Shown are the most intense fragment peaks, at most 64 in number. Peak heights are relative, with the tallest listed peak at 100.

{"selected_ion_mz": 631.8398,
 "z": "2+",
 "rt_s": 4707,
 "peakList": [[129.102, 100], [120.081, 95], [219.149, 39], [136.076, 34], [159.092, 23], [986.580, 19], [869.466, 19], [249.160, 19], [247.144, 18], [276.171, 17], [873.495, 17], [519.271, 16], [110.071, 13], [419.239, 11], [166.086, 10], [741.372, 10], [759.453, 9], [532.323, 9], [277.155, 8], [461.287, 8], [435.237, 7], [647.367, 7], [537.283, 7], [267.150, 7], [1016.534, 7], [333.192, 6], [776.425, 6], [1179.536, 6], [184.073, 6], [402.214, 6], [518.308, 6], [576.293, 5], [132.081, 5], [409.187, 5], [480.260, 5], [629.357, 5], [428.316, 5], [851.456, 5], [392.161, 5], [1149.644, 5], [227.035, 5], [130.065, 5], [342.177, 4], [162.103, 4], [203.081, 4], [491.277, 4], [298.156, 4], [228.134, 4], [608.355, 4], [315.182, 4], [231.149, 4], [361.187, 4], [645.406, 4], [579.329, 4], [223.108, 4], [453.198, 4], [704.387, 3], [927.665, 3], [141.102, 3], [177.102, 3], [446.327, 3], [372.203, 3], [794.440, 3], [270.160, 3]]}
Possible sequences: {"VFFKGFKWGF": "very strong"}
Precursor error: +0.2 ppm; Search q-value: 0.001; Taxon: Homo sapiens; Measured neutral mass: 1261.665 Da; Residues the ladder does not order: V1-F2
Annotated peaks: imm F = 120.08, imm W = 159.09, y1 = 166.09, a2 = 219.15, y2 = 223.11, b2 = 247.14, FKG internal = 333.19, KWG internal = 372.20, y3 = 409.19, b7-17(2+) = 419.24, y7(2+) = 435.24, KGFK internal = 461.29, FFKG internal = 480.26, y4-18 = 519.27, y4 = 537.28, b5 = 579.33, y6 = 741.37, y7 = 869.47, y8 = 1016.53
Probable second peptide in the scan: IYLNNIIPRF (2+), giving b2 = 277.16, y4 = 532.32, y5 = 645.41, y6 = 759.45, y7 = 873.50, y8 = 986.58, y9 = 1149.64

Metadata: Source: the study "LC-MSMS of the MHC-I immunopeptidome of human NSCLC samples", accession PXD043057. In terms of species, the sample is from Homo sapiens. Recorded for this sample: material: lung tumor tissue; clinical group: non-small cell lung carcinoma; extract: MHC class I immunoprecipitation (W6/32), eluted peptides. Undigested sample; no protease applied. Instrument | orbitrap.